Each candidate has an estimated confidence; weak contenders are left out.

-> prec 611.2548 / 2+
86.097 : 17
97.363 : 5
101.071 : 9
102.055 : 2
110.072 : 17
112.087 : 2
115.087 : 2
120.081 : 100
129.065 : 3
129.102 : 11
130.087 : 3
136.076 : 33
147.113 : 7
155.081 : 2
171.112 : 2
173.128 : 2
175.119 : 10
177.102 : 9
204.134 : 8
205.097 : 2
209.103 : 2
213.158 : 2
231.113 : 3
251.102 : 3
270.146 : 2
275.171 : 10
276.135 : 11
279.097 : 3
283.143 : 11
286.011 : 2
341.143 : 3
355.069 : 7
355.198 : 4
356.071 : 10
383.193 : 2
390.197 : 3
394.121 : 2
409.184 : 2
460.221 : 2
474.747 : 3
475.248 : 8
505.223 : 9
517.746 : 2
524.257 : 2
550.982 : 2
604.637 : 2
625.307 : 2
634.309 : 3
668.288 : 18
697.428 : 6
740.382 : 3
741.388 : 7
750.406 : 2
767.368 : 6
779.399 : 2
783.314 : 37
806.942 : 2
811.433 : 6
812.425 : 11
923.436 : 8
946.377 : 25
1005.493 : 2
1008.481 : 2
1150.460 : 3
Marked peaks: 101.071 a2+, 120.081 Imm-F, 129.065 b2+, 129.102 y1-H2O+, 130.087 y1-NH3+, 136.076 Imm-Y, 147.113 y1+, 177.102 int. GF-CO, 204.134 y2+, 205.097 int. GF, 251.102 int. YD-CO, 275.171 y3+, 276.135 b3+, 279.097 int. YD, 390.197 y4+, 394.121 int. DYD, 505.223 y5+, 668.288 y6+, 783.314 y7+, 946.377 y8+, 1150.460 y10+
Call: AGFYDYDDAGK (99%)
Molecular formula: C55H72N12O20 | Calculated monoisotopic mass: 1220.4986 Da | Error: -2.9 ppm | Intensity explained: 61% | Protein: 3-hydroxyacyl-CoA dehydrogenase (Pden_2871, A1B611) | Protein positions: 595-605 | Organism: Paracoccus denitrificans | Residues whose order the peaks leave open: none

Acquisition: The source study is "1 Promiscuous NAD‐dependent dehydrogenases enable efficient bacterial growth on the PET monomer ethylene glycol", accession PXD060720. Species sampled: Paracoccus denitrificans SD1. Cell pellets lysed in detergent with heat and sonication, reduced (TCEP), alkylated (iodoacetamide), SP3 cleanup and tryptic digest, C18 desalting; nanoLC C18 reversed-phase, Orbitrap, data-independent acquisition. Sample details: material: cells. The enzyme used for digestion was trypsin. The measurements used Orbitrap Exploris 480 as the mass spectrometer and HCD for fragmentation.